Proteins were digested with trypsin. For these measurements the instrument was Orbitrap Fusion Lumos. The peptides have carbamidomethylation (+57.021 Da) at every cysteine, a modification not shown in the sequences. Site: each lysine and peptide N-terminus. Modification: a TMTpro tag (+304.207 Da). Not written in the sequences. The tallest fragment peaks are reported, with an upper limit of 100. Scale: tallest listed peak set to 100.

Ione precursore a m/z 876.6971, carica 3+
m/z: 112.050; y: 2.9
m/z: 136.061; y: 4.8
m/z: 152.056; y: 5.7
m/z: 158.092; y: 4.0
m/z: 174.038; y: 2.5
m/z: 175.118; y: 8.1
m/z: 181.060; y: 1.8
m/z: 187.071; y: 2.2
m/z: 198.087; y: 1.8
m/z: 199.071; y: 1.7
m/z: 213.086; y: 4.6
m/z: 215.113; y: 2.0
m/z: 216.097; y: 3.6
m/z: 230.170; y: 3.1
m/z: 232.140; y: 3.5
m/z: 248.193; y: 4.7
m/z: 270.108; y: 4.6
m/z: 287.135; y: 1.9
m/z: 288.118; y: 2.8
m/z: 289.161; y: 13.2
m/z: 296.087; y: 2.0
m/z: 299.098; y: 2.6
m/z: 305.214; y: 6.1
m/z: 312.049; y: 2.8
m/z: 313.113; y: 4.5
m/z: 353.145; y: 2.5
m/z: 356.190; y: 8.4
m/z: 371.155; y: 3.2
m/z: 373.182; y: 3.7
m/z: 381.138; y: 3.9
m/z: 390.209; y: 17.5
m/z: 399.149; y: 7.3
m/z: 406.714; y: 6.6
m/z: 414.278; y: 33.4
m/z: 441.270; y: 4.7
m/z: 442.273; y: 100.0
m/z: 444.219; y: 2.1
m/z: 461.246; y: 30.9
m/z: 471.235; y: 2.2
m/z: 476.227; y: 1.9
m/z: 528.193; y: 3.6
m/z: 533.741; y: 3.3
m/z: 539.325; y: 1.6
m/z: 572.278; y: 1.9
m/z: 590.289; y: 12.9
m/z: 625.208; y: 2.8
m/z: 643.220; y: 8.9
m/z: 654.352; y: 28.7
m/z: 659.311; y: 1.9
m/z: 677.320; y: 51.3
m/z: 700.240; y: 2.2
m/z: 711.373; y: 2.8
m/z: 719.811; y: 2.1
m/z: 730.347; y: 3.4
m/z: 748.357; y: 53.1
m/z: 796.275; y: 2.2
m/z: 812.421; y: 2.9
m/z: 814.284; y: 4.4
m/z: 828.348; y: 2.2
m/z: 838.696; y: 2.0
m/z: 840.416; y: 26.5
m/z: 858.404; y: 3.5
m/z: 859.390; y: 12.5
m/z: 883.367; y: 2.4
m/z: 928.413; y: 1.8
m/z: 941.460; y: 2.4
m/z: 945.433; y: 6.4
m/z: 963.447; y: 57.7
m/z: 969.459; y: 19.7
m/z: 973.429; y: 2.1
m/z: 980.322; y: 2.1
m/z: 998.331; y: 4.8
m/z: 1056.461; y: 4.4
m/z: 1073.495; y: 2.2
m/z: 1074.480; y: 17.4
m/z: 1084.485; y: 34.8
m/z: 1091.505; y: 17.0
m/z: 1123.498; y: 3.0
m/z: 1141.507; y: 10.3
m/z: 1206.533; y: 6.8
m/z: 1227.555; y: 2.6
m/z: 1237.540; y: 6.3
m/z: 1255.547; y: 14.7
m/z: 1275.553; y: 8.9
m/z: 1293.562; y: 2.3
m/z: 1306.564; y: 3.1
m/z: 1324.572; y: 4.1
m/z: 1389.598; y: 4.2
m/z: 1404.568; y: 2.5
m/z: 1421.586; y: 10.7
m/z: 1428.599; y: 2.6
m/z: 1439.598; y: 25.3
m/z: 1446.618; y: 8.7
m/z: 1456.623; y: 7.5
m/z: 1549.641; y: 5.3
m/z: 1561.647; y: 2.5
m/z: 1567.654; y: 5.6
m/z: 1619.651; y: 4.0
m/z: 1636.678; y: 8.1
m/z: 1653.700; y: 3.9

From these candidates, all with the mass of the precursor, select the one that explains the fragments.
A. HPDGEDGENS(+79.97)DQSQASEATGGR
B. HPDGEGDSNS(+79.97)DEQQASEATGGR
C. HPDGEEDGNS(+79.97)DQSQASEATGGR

Choice C (HPDGEEDGNS(+79.97)DQSQASEATGGR).

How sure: 99%
Labelled peaks:
158.092: y1-NH3+
175.118: y1+
187.071: int(GE)
198.087: int(QS-H2O)
213.086: int(PD)
215.113: y2-NH3+
216.097: int(QS)
232.140: y2+
270.108: int(PDG)
287.135: y6-NH3++
288.118: int(ASE)
289.161: y3+
305.214: cleaved tag
356.190: b4++
373.182: y4-NH3+
390.209: y4+
399.149: int(PDGE)
414.278: a1+
442.273: b1+
444.219: y5-NH3+
461.246: y5+
476.227: b6-H2O++
528.193: int(PDGEE)
533.741: b7-H2O++
539.325: b2+
572.278: y6-H2O+
590.289: y6+
643.220: int(PDGEED)
654.352: b3+
659.311: y7-H2O+
677.320: y7+
711.373: b4+
730.347: y8-H2O+
748.357: y8+
812.421: a5+
840.416: b5+
858.404: y9-H2O+
859.390: y9-NH3+
941.460: a6+
945.433: y10-H2O+
963.447: y10+
969.459: b6+
1073.495: y11-H2O+
1074.480: y11-NH3+
1084.485: b7+
1091.505: y11+
1123.498: b8-H2O+
1141.507: b8+
1206.533: y12+
1227.555: a9+
1237.540: b9-H2O+
1255.547: b9+
1275.553: y13-H3PO4+
1324.572: b10-H3PO4+
1389.598: y14-H3PO4+
1439.598: b11-H3PO4+
1446.618: y15-H3PO4+
1561.647: y16-H3PO4+
1567.654: b12-H3PO4+